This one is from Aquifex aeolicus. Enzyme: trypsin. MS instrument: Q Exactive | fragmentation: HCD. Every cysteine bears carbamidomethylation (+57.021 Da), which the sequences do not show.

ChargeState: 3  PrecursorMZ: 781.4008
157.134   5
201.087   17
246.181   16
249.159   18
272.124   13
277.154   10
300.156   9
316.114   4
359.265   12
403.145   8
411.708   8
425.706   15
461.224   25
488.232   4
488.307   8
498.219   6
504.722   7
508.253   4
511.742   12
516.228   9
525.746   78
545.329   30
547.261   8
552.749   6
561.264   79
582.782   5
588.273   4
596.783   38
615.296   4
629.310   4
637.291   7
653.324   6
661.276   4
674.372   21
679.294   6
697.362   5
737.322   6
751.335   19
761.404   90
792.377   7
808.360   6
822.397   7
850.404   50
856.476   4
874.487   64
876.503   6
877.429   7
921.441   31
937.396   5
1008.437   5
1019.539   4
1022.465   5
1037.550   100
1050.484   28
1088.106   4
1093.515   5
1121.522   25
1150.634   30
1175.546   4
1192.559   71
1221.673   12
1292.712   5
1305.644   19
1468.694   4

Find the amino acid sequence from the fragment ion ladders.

The neutral mass calculated from the precursor m/z 781.4008 and charge 3+ is 2341.181 Da.

Reading the y ions from the C-terminus, with water plus a proton (19.018) as the start:
y2 246.181: +227.163 = maybe K + V; order not shown
y3 359.265: +113.084 = L/I
y4 488.307: +129.042 = E
y5 545.329: +57.022 = G
y6 674.372: +129.043 = E
y7 761.404: +87.032 = S
y8 874.487: +113.083 = L/I
y9 1037.550: +163.063 = Y
y10 1150.634: +113.084 = L/I
y11 1221.673: +71.039 = A
y12 1292.712: +71.039 = A
From the last y ion to the intact peptide (MH+): 1049.48 = a gap, not read here

b series, reading in from the N-terminus, initial value a proton (1.007):
b(n) 300.156: +299.149 = maybe L/I + W; order not shown
b(n) 508.253: +208.097 = maybe A + H; order not shown
b(n) 637.291: +129.038 = E
b(n) 751.335: +114.044 = N
b(n) 850.404: +99.069 = V
b(n) 921.441: +71.037 = A
b(n) 1050.484: +129.043 = E
b(n) 1121.522: +71.038 = A
b(n) 1192.559: +71.037 = A
b(n) 1305.644: +113.085 = L/I
b(n) 1468.694: +163.050 = Y

That gives [299.149 Da][208.097 Da]ENVAEAALYLSEGEL[227.163 Da]; these steps do not settle the rest. Leu and Ile weigh the same, so both are written L.

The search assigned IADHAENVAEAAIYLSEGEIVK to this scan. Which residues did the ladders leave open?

- IAD: calculated 299.148, observed 299.149
- HA: calculated 208.096, observed 208.097
- VK: calculated 227.163, observed 227.163
Calculated mass 2341.180 Da; observed 2341.181 Da.

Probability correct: 99%
Annotation:
* 246.181 = y2 +VK
* 359.265 = y3 +I
* 488.307 = y4 +E
* 545.329 = y5 +G
* 674.372 = y6 +E
* 761.404 = y7 +S
* 874.487 = y8 +L
* 1037.550 = y9 +Y
* 1150.634 = y10 +I
* 1221.673 = y11 +A
* 1292.712 = y12 +A
* 300.156 = b3 +IAD
* 508.253 = b5 +HA
* 637.291 = b6 +E
* 751.335 = b7 +N
* 850.404 = b8 +V
* 425.706 = b8^2
* 921.441 = b9 +A
* 461.224 = b9^2
* 1050.484 = b10 +E
* 525.746 = b10^2
* 1121.522 = b11 +A
* 561.264 = b11^2
* 1192.559 = b12 +A
* 596.783 = b12^2
* 1305.644 = b13 +I
* 653.324 = b13^2
* 1468.694 = b14 +Y
* 856.476 = y8-H2O
* 1019.539 = y9-H2O
* 552.749 = b11-NH3^2
* 588.273 = b12-NH3^2
* 157.134 = a2
* 201.087 = int(AE)
* 249.159 = int(IY-CO)
* 272.124 = int(AEA)
* 277.154 = int(IY)
* 316.114 = int(EGE)
* 403.145 = int(SEGE)